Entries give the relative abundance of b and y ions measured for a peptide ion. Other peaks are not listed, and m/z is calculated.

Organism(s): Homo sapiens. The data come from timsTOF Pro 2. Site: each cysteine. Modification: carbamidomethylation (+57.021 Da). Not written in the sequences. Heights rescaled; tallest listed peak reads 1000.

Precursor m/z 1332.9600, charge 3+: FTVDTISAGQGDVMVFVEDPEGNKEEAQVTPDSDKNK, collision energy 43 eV
764.383  114 = b7
904.437  59 = y8
993.474  76 = y18++
1192.548  119 = b12
1333.618  1000 = b25++
1403.166  260 = y25++
1460.679  54 = y26++
1660.765  76 = y31++

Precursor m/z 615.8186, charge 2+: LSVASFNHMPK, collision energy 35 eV
300.192  1000 = b3
773.376  790 = y6
931.445  263 = y8
987.472  263 = b9
1030.514  395 = y9

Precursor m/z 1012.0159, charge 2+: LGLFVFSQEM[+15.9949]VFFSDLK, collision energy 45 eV
284.197  314 = b3
375.224  628 = y3
431.265  1000 = b4
462.256  407 = y4
530.334  302 = b5
677.402  500 = b6
756.393  128 = y6
855.461  244 = y7
892.493  477 = b8
1002.496  140 = y8
1168.571  732 = b10
1259.598  128 = y10
1267.639  116 = b11
1346.630  198 = y11
1493.698  116 = y12

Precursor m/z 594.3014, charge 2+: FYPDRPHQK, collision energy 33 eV
509.283  389 = y4
665.384  456 = y5
679.320  1000 = b5
780.411  778 = y6
877.464  367 = y7
1040.527  111 = y8
1041.490  267 = b8

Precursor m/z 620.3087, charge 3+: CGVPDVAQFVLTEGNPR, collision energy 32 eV
272.172  590 = y2
317.128  282 = b3
337.167  321 = y6++
443.236  654 = y4
443.243  295 = y8++
529.208  718 = b5
572.279  756 = y5
628.276  128 = b6
673.326  1000 = y6
699.313  500 = b7
786.410  680 = y7
827.372  680 = b8
885.479  282 = y8
974.440  141 = b9
1032.547  218 = y9
1073.508  154 = b10
1160.606  128 = y10
1231.643  308 = y11

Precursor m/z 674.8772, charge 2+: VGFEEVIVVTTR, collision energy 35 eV
377.214  606 = y3
476.283  734 = y4
575.351  1000 = y5
661.319  724 = b6
688.435  532 = y6
787.504  745 = y7
916.546  521 = y8
1192.657  149 = y10
1249.679  436 = y11